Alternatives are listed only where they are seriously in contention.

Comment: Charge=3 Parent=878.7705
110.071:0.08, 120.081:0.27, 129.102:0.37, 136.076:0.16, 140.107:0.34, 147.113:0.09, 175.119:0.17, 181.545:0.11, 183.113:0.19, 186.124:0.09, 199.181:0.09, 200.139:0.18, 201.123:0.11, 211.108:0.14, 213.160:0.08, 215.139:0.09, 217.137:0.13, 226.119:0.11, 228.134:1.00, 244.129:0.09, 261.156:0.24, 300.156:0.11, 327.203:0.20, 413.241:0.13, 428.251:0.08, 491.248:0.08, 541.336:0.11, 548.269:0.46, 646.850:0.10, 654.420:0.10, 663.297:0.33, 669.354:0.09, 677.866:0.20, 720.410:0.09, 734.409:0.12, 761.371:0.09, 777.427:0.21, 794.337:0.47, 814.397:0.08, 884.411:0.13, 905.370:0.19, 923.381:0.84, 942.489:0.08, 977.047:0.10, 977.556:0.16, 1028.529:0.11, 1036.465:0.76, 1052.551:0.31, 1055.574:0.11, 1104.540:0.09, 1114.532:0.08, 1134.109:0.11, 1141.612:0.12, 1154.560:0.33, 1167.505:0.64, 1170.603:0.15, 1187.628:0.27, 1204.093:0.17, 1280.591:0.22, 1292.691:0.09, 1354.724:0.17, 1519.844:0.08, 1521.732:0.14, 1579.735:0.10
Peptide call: LNVTEQEKIDK[+56.0262]LMIEMDGTENK (confidence 90%)
Error: -1.2 ppm
Intensity explained: 68%
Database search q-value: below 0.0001
Source protein: Alpha-enolase (ENO1, P06733)
Order taken from the database: L1-N2, E5-E7, T19-E20
Fragment annotation:
* 129.10 = y1-H2O+
* 147.11 = y1+
* 183.11 = internal VT-H2O
* 200.14 = a2+
* 201.12 = internal VT
* 211.11 = b2-NH3+
* 228.13 = b2+
* 244.13 = y2-NH3+
* 261.16 = y2+
* 300.16 = internal DK[+56.0262]
* 327.20 = b3+
* 413.24 = internal IDK[+56.0262]
* 428.25 = b4+
* 491.25 = y4+
* 541.34 = internal KIDK[+56.0262]
* 548.27 = y5+
* 663.30 = y6+
* 669.35 = b11-NH3++
* 677.87 = b11++
* 734.41 = b12++
* 794.34 = y7+
* 814.40 = b7+
* 905.37 = y8-H2O+
* 923.38 = y8+
* 942.49 = b8+
* 1036.47 = y9+
* 1055.57 = b9+
* 1154.56 = y19++
* 1167.51 = y10+
* 1170.60 = b10+
* 1204.09 = y20++
* 1280.59 = y11+
* 1354.72 = b11+
* 1579.74 = y13+

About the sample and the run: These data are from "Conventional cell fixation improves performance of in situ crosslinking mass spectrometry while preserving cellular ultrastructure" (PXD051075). The study covers Escherichia coli and Homo sapiens. The sample: strain: A549; material: cells; treatment: no fixation; dose: 1 mM labeling reagent; time: 30 min labeling; medium: Ham's F-12K with 10% FBS. enzyme=trypsin. Precursors were fragmented using HCD; instrument: Orbitrap Eclipse.